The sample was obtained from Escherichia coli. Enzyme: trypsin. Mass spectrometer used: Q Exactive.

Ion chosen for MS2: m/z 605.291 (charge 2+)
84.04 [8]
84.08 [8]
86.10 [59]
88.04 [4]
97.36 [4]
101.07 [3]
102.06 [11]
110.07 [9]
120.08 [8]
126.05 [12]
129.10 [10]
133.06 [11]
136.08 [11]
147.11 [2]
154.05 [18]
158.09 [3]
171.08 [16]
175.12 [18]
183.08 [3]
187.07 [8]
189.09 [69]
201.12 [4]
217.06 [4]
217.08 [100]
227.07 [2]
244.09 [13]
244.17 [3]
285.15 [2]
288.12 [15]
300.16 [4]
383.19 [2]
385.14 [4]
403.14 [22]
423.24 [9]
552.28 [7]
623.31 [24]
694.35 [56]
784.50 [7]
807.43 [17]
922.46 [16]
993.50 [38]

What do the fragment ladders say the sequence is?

A neutral mass of 1208.567 Da follows from the precursor at m/z 605.291 with charge 2+.

y series read C-terminus first; origin at water plus a proton (19.018):
y1 175.12: +156.10 = R
y3 423.24: +248.12 = a gap, perhaps F + T
y4 552.28: +129.04 = E
y5 623.31: +71.03 = A
y6 694.35: +71.04 = A
y7 807.43: +113.08 = L/I
y8 922.46: +115.03 = D
y9 993.50: +71.04 = A
Whole peptide (MH+) minus the last y ion: 216.07 = a gap, perhaps D + T, or E + S

b ladder as read from the N-terminus, with a proton (1.007) as the base:
b2 217.08: +216.07 = a gap, perhaps D + T, or E + S
b3 288.12: +71.04 = A
b4 403.14: +115.02 = D

From these steps alone: [216.07 Da]ADLAAE[248.12 Da]R. Leu and Ile weigh the same, so both are written L.

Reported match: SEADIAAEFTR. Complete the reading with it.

SE weighs 216.075, for the gap of 216.07.
FT weighs 248.116, for the gap of 248.12.
Whole peptide: calculated 1208.567 Da, measured 1208.567.

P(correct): 0.99
Ion assignments:
175.12 → y1
423.24 → y3
552.28 → y4
623.31 → y5
694.35 → y6
807.43 → y7
922.46 → y8
993.50 → y9
217.08 → b2
288.12 → b3
403.14 → b4
158.09 → y1-17
385.14 → b4-18
189.09 → a2
187.07 → AD internal
300.16 → ADI internal
84.04 → E-18 immonium
86.10 → L/I immonium
88.04 → D immonium
102.06 → E immonium
120.08 → F immonium